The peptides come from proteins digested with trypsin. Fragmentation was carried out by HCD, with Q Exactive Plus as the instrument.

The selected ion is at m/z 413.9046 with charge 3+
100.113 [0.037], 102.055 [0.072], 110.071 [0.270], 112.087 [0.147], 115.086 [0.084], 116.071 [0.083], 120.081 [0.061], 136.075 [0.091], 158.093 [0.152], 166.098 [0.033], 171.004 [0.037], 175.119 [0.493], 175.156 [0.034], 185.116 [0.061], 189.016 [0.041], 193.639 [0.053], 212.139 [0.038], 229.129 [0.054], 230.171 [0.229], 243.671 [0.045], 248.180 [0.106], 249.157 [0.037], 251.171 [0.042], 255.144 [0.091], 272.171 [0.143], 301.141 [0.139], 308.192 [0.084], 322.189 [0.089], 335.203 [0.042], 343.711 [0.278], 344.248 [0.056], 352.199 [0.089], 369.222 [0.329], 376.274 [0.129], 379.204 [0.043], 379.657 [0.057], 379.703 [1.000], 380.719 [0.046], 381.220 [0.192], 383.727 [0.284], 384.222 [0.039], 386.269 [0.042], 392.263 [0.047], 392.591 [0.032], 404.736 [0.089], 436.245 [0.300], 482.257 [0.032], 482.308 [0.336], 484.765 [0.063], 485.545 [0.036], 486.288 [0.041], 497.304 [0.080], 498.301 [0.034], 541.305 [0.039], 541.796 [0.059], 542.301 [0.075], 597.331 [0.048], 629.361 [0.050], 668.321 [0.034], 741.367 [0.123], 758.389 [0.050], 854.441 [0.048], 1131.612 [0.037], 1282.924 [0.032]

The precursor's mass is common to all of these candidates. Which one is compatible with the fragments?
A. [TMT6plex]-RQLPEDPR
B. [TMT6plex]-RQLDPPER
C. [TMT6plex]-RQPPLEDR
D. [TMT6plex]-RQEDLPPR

Choose D, [TMT6plex]-RQEDLPPR. Looking at matched b and y ions, we get 6 for A, 4 for B, 4 for C and 14 for D.

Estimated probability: 0.99
Matched peaks: 379.70 = b4++, 175.12 = y1, 482.31 = y4, 369.22 = y3, 436.25 = b5++, 230.17 = cleaved tag, 158.09 = y1-NH3, 112.09 = imm. R-NH3, 272.17 = y2, 741.37 = b4-NH3, 255.14 = y2-NH3, 352.20 = y3-NH3, 322.19 = b3++, 497.30 = b2-NH3, 102.06 = imm. E, 484.77 = b6++, 185.12 = y3++, 193.64 = b1++, 758.39 = b4, 597.33 = y5, 854.44 = y7, 386.27 = b1, 249.16 = b2-NH3++